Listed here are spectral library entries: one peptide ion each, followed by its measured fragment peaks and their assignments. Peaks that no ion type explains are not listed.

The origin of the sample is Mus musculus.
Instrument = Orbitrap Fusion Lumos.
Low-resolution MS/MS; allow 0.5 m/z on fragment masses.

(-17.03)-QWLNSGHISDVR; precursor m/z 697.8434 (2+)
157.1 8 y1-18
159.1 11 Imm-W
175.1 66 y1
270.2 14 a2
274.2 100 y2
298.1 12 b2
383.2 10 a3
392.3 9 y7^2+
476.3 15 y4
589.3 16 y5
726.5 12 y6
778.4 9 a7
783.4 12 y7
806.3 9 b7
870.4 16 y8
871.3 8 y8 M+1
984.5 13 y9
Assignment confidence: secure, 99%